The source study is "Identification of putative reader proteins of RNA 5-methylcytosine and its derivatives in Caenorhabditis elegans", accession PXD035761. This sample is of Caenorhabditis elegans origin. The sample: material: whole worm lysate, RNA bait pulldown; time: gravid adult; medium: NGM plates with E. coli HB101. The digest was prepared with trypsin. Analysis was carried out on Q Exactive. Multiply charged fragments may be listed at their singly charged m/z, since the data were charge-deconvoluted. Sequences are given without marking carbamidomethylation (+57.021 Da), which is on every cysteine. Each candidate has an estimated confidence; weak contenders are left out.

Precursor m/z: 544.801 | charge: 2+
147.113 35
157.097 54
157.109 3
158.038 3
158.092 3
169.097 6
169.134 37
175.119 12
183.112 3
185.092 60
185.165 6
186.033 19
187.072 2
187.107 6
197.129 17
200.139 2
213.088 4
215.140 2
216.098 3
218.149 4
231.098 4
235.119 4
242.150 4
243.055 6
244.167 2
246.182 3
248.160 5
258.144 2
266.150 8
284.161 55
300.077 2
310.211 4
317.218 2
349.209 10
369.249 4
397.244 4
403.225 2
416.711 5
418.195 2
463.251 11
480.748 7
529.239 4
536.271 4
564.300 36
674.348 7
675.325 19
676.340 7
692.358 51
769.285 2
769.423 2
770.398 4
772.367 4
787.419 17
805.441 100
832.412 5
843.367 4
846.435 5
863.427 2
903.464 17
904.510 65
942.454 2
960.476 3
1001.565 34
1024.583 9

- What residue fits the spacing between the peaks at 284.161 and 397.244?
  The residue mass of leucine or isoleucine (L/I) is 113.084, which matches the gap of 113.083.

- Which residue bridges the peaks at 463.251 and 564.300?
  Gap: 101.049 | Match: threonine (T) | Residue mass: 101.048

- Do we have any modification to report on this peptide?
  Modifications to report: none.

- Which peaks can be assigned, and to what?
  m/z 147.113: y1
m/z 248.160: y2
m/z 349.209: y3
m/z 463.251: y4
m/z 564.300: y5
m/z 692.358: y6
m/z 805.441: y7
m/z 403.225: y7++
m/z 904.510: y8
m/z 1001.565: y9
m/z 185.092: b2
m/z 284.161: b3
m/z 397.244: b4
m/z 674.348: y6-H2O
m/z 675.325: y6-NH3
m/z 266.150: b3-H2O
m/z 157.097: a2
m/z 369.249: a4
m/z 169.134: PV-CO internal
m/z 197.129: PV internal
m/z 216.098: TN internal
m/z 242.150: LQ internal
m/z 310.211: PVL internal
m/z 418.195: TNTT internal

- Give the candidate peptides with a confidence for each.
  SPVLQTNTTK, 99%

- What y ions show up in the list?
  y1, y2, y3, y4, y5, y6, y7, y8 and y9.

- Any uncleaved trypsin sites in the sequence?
  No, none.

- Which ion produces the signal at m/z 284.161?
  Ion b3 is the peak at m/z 284.161: the first 3 residues (SPV), charge 1+.

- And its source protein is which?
  Isocitrate dehydrogenase [NAD] subunit, mitochondrial (idhg-1, Q20049), residues 35 to 44.